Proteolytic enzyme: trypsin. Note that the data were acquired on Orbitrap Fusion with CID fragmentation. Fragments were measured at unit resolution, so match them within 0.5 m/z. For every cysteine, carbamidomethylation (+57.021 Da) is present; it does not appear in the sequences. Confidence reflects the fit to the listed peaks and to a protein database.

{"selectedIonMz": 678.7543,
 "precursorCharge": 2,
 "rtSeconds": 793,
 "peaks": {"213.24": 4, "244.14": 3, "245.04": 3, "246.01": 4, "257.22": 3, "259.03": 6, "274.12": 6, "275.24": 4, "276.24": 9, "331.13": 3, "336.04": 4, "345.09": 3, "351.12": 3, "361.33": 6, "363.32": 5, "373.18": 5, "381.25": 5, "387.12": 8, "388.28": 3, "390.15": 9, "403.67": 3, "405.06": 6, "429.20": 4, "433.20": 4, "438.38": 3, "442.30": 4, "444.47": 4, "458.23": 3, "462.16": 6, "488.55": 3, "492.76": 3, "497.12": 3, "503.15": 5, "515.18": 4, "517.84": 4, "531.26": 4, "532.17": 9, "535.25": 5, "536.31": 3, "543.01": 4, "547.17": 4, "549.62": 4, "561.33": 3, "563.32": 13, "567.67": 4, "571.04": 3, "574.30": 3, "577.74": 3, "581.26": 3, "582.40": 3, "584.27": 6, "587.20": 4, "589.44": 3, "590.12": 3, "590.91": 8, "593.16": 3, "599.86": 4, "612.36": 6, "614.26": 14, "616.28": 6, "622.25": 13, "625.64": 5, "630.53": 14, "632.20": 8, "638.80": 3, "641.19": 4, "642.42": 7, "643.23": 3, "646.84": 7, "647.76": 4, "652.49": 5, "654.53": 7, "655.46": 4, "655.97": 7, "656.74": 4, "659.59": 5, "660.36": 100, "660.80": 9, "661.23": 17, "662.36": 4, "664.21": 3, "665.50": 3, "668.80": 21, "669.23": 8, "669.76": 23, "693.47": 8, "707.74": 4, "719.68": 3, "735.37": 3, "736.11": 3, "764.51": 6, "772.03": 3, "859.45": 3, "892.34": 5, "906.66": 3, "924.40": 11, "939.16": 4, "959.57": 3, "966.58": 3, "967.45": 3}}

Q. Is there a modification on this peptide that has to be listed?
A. No modification to report.

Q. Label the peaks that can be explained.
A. y2 +TR = 276.24, y5 +CGE = 622.25, y6 +A = 693.47, y8 +CA = 924.40, b5 = 433.20, b6 +C = 593.16, b7 +A = 664.21, b8 +A = 735.37, y3-18 = 387.12, y11-18^2 = 590.91, prec-18^2 = 669.76

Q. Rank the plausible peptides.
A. SAGGCCAACGETR
How sure: 0.99

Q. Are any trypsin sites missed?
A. It has none.

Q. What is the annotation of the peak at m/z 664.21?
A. The peak at m/z 664.21 belongs to b7, i.e. the first 7 residues (SAGGCCA), charge 1+.

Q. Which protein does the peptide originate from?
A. Peptidylprolyl isomerase (AB1Y20_017017, A0AB34I9P9), residues 14 to 26.